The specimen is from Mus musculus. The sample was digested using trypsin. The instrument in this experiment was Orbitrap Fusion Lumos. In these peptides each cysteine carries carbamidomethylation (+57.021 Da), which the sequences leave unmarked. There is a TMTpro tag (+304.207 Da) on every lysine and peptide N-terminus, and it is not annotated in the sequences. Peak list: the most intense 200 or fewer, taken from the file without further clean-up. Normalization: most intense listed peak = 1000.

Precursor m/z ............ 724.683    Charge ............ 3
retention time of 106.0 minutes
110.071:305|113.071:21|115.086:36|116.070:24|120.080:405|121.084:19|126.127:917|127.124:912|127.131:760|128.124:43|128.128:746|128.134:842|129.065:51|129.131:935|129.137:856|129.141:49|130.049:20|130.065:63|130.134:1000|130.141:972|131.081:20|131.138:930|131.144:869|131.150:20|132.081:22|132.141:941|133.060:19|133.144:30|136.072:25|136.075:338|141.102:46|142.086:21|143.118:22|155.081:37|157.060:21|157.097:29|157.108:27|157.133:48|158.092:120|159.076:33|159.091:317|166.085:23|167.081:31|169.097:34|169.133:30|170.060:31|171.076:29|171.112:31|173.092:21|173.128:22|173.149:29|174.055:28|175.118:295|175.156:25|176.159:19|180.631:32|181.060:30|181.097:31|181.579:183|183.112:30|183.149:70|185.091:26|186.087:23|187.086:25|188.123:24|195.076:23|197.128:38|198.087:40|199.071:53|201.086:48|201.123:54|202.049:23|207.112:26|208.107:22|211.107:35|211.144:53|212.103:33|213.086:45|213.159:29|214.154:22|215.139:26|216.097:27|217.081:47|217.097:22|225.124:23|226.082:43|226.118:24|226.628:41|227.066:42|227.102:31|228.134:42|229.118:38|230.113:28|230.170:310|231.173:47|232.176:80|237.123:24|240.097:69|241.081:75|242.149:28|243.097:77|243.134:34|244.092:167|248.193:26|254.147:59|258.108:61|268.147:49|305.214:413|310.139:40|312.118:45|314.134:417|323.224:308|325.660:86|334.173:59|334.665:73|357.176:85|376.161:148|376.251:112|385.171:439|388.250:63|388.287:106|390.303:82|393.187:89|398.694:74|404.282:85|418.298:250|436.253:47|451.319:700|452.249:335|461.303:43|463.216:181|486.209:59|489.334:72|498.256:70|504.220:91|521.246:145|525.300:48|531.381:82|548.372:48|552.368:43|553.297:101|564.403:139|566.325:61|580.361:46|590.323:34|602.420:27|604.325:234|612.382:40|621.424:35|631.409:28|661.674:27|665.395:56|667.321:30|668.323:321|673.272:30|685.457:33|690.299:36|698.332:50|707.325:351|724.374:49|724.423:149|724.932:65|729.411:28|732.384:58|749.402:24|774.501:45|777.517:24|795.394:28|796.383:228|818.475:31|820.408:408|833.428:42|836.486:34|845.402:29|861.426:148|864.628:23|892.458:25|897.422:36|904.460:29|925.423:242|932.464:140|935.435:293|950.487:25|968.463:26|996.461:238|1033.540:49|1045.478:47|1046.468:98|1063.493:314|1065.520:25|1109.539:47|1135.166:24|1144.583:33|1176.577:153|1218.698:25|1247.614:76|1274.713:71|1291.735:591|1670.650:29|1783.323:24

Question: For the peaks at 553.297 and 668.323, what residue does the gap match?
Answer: Measured gap 115.026 versus residue mass 115.027: a match to aspartate (D).

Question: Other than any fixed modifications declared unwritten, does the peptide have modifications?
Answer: Yes, it bears oxidation on M1 and dioxidation on W13.

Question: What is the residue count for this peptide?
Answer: 14 residues.

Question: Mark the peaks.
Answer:
y1+ +R: 175.118
y2+ +W(+31.99): 393.187
y3+ +Q: 521.246
y4+ +W: 707.325
y5+ +L: 820.408
y6+ +D: 935.435
y7+ +Q: 1063.493
y8+ +I: 1176.577
y9+ +A: 1247.614
b1+ +M(+15.99): 452.249
b2+ +T: 553.297
b3+ +D: 668.323
b4+ +Q: 796.383
b5+ +E: 925.423
b6+ +A: 996.461
b7+ +I: 1109.539
y1-H2O+: 157.108
y1-NH3+: 158.092
y2-NH3+: 376.161
y3-NH3+: 504.220
y4-NH3+: 690.299
y7-H2O+: 1045.478
y7-NH3+: 1046.468
b3-CH4SO+: 604.325
b4-CH4SO+: 732.384
b5-CH4SO+: 861.426
b6-CH4SO+: 932.464
a2+: 525.300
a6+: 968.463
int IQD: 357.176
Imm-W: 159.091
tag ion: 305.214
reporter ion: 126.127
reporter ion: 127.124
reporter ion: 127.131
reporter ion: 128.124
reporter ion: 128.128
reporter ion: 128.134
reporter ion: 129.131
reporter ion: 129.137
reporter ion: 129.141
reporter ion: 130.134
reporter ion: 130.141
reporter ion: 131.138
reporter ion: 131.144
reporter ion: 131.150
reporter ion: 132.141
reporter ion: 133.144

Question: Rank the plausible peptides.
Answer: M(+15.99)TDQEAIQDLWQW(+31.99)R [90%]

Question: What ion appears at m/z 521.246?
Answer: m/z 521.246 is identified as y3+, representing the last 3 residues (QWR), charge 1+.

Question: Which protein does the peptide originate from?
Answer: Nucleophosmin (Npm1, Q61937), residues 276 to 289.

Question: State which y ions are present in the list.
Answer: y1, y2, y3, y4, y5, y6, y7, y8 and y9.